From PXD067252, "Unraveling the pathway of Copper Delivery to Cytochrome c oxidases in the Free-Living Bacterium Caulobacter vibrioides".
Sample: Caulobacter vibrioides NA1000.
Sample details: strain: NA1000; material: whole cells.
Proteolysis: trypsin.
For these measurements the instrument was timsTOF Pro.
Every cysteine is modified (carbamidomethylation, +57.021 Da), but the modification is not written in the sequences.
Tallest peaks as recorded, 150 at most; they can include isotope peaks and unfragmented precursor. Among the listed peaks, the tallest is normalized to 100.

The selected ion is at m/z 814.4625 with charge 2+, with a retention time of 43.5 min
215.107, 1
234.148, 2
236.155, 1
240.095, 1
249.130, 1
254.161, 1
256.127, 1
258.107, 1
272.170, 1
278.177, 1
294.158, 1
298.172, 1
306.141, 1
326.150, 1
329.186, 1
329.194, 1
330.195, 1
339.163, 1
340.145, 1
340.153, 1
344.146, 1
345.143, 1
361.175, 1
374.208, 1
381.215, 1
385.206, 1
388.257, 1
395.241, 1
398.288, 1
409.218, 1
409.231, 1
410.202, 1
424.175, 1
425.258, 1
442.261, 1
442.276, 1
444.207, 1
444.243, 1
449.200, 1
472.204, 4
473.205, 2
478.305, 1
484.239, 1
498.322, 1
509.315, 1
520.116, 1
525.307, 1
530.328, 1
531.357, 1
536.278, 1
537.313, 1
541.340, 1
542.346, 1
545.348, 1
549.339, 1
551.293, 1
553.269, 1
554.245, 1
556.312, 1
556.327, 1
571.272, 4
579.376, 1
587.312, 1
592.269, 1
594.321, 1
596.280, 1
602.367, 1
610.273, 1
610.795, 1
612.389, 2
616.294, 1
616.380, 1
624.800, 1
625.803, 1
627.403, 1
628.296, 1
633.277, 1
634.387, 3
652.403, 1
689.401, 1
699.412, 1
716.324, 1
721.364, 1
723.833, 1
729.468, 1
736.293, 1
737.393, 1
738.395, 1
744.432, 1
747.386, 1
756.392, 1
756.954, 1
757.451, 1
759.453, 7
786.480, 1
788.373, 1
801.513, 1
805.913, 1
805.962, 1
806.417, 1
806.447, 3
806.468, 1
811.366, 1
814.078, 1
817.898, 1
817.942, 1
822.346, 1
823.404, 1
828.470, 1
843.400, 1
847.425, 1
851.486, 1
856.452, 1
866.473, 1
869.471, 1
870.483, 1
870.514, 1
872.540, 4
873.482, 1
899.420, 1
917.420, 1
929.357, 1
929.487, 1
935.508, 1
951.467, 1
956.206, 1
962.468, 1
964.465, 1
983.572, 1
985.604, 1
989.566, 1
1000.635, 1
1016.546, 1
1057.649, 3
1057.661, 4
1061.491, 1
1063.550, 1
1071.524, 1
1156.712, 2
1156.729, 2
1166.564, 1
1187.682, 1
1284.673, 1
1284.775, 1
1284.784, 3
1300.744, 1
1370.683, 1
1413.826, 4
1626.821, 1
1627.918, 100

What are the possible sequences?
DVEQVGKLFAVLGPR, confident

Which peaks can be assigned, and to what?
254.161 is y2-H2O | 272.170 is y2 | 329.194 is y3 | 330.195 is y3 13C | 344.146 is b3 | 425.258 is y4-NH3 | 442.276 is y4 | 444.207 is a4 | 472.204 is b4 | 473.205 is b4 13C | 541.340 is y5 | 553.269 is b5-H2O | 554.245 is b5-NH3 | 571.272 is b5 | 610.273 is b6-H2O | 612.389 is y6 | 628.296 is b6 | 634.387 is y12-NH3++ | 756.392 is b7 | 756.954 is y14++ | 759.453 is y7 | 805.962 is precursor-NH3++ | 806.468 is precursor-NH3++ 13C | 869.471 is b8 | 872.540 is y8 | 1000.635 is y9 | 1016.546 is b9 | 1057.649 is y10 | 1156.712 is y11 | 1284.784 is y12 | 1413.826 is y13 | 1627.918 is precursor